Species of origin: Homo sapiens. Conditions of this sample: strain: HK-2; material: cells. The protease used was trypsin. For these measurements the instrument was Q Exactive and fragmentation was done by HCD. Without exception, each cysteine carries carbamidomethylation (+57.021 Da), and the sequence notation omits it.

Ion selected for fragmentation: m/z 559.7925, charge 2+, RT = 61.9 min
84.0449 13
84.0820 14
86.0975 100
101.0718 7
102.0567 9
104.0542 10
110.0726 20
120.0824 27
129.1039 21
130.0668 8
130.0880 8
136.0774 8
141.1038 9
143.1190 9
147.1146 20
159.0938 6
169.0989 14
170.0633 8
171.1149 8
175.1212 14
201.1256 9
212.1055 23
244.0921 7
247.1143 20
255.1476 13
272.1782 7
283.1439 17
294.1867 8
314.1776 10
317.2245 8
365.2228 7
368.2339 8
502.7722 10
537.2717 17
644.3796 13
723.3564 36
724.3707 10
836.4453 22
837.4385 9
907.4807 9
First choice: GGPALWGDAFK
How sure: very high, 99%
Modifications: none; Elemental formula: C53H75N13O14; Theoretical neutral mass: 1117.5556 Da; Bond coverage: 8 of 10; Protein match: Protein NipSnap homolog 3A (NIPSNAP3A, Q9UFN0); Species: Homo sapiens; Neutral mass: 1117.570 Da; Termini: one end was not made by the enzyme
Fragment matches:
imm K-NH3: 84.0820
imm L/I: 86.0975
imm F: 120.0824
y1-H2O: 129.1039
y1-NH3: 130.0880
int(PA-CO): 141.1038
y1: 147.1146
imm W: 159.0938
int(PA): 169.0989
b3: 212.1055
a4: 255.1476
b4: 283.1439
y2: 294.1867
y3: 365.2228
y9^2: 502.7722
y5: 537.2717
y6: 723.3564
y7: 836.4453
y8: 907.4807